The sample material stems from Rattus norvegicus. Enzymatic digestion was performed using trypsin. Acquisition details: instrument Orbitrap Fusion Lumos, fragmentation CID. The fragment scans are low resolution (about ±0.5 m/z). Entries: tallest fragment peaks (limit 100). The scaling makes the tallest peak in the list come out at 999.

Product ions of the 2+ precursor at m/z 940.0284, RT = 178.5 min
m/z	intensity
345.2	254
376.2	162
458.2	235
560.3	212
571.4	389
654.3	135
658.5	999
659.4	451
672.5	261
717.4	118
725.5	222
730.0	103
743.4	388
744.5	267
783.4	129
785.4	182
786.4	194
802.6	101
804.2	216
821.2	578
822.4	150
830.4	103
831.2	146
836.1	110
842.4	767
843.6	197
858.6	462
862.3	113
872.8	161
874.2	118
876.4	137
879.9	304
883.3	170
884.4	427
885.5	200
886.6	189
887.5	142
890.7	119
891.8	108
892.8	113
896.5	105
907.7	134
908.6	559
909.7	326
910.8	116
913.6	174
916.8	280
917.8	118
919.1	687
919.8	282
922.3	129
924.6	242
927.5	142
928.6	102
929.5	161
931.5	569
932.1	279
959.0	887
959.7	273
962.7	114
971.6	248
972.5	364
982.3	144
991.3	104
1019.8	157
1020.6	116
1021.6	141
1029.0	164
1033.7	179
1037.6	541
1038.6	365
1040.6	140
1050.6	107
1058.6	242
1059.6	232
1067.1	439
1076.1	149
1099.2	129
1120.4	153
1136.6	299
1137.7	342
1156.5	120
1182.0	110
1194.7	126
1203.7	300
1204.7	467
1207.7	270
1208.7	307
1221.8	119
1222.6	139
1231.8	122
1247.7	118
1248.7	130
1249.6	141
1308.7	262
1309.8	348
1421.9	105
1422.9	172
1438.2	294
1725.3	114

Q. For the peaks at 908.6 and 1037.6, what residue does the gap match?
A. The observed gap, 129.0, agrees with the residue mass of glutamate (E), 129.0.

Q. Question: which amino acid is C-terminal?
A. Lysine, i.e. K.

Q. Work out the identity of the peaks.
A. 376.2 = y1 +K(+229.16) | 658.5 = y4 +PNA | 821.2 = y5 +Y | 908.6 = y6 +S | 1037.6 = y7 +E | 1136.6 = y8 +V | 1207.7 = y9 +A | 1308.7 = y10 +T | 1421.9 = y11 +L | 345.2 = b1 +(+229.16)-D | 458.2 = b2 +L | 571.4 = b3 +L | 672.5 = b4 +T | 743.4 = b5 +A | 842.4 = b6 +V | 971.6 = b7 +E | 1058.6 = b8 +S | 1221.8 = b9 +Y | 654.3 = b4-H2O | 725.5 = b5-H2O | 1040.6 = b8-H2O | 1203.7 = b9-H2O | 931.5 = precursor-H2O++ | 659.4 = y4 isotope | 843.6 = b6 isotope | 909.7 = y6 isotope | 1038.6 = y7 isotope

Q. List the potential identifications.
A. (+229.16)-DLLTAVESYPNAK(+229.16)
Confidence: confident
Other candidates: none

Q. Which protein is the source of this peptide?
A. Kynurenine 3-monooxygenase (Kmo, O88867), residues 117 to 129.

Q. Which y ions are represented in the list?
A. y1, y4, y5, y6, y7, y8, y9, y10 and y11.

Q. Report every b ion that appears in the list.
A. b1, b2, b3, b4, b5, b6, b7, b8 and b9.

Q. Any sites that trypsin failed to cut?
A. None present.